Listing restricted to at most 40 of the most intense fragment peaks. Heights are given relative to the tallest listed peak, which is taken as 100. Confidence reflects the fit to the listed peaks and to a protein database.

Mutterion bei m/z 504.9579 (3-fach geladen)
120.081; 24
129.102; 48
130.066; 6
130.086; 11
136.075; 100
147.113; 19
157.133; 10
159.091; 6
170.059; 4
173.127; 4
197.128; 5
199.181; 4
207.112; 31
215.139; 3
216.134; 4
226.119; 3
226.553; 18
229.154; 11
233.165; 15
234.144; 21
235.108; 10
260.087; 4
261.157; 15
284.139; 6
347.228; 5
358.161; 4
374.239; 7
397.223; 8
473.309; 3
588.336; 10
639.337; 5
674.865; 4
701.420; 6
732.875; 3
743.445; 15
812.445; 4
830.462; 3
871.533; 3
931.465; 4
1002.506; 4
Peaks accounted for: 147.113: y1 +K, 261.157: y2 +N, 374.239: y3 +L, 473.309: y4 +V, 588.336: y5 +D, 701.420: y6 +I, 830.462: y7 +E, 812.445: b7, 129.102: y1-H2O, 130.086: y1-NH3, 120.081: b2-H2O++, 358.161: int EID
ID: QKEILAEIDVLNK
Match confidence: near certain, 99%
Modifications: none
Formula: C67H117N17O22
Calculated mass: 1511.8559 Da
Precursor mass error: -2.7 ppm
Intensity explained: 33%
Backbone bonds with an ion: 7 of 12
Protein match: Chromosome partition protein Smc (smc, H9UEK4)
Order not fixed by the main ion series: Q1-A6

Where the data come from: The sample derives from Fervidobacterium pennivorans DSM 9078. Sample details: strain: DSM 9078; genome: CP003260. Digestion enzyme: trypsin. The mass spectrometer was Orbitrap Exploris 480.